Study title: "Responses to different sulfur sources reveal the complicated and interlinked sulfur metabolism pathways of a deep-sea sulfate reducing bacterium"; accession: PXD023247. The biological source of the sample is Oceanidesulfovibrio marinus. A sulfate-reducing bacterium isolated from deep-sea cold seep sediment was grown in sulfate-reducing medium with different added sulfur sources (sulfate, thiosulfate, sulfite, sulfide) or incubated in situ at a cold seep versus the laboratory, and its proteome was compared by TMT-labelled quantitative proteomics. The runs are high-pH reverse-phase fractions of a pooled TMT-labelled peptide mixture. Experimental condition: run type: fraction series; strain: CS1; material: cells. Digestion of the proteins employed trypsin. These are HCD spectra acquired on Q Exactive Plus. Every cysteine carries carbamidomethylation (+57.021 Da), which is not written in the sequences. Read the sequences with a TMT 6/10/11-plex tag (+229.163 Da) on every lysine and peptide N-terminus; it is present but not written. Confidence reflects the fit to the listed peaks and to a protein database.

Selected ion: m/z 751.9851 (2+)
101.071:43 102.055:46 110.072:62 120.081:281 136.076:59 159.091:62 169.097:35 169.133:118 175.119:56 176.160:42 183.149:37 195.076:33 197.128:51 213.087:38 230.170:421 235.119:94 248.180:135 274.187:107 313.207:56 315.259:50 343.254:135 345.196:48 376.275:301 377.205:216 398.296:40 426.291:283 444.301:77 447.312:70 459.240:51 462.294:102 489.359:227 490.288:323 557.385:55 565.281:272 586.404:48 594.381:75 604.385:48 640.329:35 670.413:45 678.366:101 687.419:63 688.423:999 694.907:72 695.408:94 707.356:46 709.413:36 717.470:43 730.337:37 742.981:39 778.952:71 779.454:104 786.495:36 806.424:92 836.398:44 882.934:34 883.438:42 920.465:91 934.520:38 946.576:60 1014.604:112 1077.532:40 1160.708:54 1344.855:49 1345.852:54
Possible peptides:
#1 LTITQLDIK (firm)
Modifications: only the fixed ones; Calculated mass: 1501.9485 Da; Backbone bonds with an ion: 7 of 8; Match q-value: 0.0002; Protein's organism: Oceanidesulfovibrio marinus; Measured neutral mass: 1501.956 Da; Order not shown by the fragments: T4-Q5
Peak annotations:
230.170,tag ion
376.275,y1
426.291,b2-H2O
489.359,y2
343.254,b1
1014.604,b7
444.301,b2
946.576,y6
557.385,b3
1160.708,y8
315.259,a1
604.385,y3
101.071,immonium Q
717.470,y4
742.981,precursor-H2O++
786.495,b5